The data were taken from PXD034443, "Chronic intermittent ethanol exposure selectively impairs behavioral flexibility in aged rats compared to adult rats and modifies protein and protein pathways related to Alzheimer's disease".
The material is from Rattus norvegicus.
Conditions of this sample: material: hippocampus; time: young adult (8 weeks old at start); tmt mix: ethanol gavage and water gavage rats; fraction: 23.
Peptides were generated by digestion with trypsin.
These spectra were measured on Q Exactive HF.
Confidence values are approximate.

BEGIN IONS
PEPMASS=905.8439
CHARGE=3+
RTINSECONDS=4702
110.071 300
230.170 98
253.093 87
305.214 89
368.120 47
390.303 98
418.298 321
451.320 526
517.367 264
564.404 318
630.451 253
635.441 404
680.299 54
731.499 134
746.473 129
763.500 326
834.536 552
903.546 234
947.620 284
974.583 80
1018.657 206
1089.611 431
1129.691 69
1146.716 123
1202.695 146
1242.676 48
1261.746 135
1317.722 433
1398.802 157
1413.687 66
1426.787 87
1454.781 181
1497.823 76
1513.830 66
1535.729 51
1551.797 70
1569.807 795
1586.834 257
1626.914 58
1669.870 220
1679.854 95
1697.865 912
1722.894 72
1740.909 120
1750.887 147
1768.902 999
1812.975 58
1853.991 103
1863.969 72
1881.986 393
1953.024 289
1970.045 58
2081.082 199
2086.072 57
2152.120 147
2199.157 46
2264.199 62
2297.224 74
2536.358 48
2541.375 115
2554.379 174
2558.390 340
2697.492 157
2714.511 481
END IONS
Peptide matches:
#1 (tmtpro)-IVITGDADIDHDQALAQAIK(tmtpro) | 0.99
Calculated mass: 2714.5100 Da | Precursor mass error: -0.0 ppm | Share of listed intensity explained: 83% | Measured neutral mass: 2714.510 Da
Peaks accounted for:
b14	1768.902
b13	1697.865
b12	1569.807
y5	834.536
y1	451.320
b10	1317.722
b8	1089.611
y3	635.441
b15	1881.986
y4	763.500
b1	418.298
y2	564.404
immonium H	110.071
b16	1953.024
y6	947.620
b2	517.367
b3	630.451
b6	903.546
a13	1669.870
y7	1018.657
b17	2081.082
b11	1454.781
y10	1398.802
b14-H2O	1750.887
b18	2152.120
b9	1202.695
y9	1261.746
b4	731.499
y4-NH3	746.473
y8	1146.716
a14	1740.909
a15	1853.991
a1	390.303
b13-H2O	1679.854
cleaved tag	305.214
internal DH	253.093
a11	1426.787
b7	974.583
b15-H2O	1863.969
b12-H2O	1551.797
y8-NH3	1129.691
y11	1513.830
y14	1812.975
y12	1626.914
y17	2086.072
internal DHD	368.120
y18	2199.157